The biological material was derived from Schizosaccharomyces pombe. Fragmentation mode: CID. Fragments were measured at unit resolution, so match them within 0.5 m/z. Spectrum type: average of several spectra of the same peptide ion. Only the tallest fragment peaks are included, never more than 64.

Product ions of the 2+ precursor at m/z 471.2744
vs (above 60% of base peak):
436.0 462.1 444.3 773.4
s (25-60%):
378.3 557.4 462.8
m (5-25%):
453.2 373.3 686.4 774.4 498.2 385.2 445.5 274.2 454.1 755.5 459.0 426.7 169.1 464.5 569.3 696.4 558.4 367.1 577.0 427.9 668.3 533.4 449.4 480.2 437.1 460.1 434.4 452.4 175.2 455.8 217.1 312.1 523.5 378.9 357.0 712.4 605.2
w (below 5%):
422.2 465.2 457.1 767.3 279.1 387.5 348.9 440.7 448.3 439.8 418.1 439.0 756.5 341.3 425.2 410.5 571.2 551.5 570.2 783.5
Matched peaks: [(169.1, "b2"), (175.2, "y1"), (274.2, "y2"), (367.1, "b4-H2O"), (373.3, "y3"), (385.2, "b4"), (436.0, "y8^2+"), (444.3, "y4"), (462.1, "precursor-H2O^2+"), (480.2, "b5-H2O"), (498.2, "b5"), (557.4, "y5"), (558.4, "y5 iso1"), (569.3, "b6"), (570.2, "b6 iso1"), (686.4, "y6"), (755.5, "y7-H2O"), (773.4, "y7"), (774.4, "y7 iso1")]
Leading candidate: APSEIAVVR
Posterior probability: 99%
PTMs: none; Intensity explained: 60%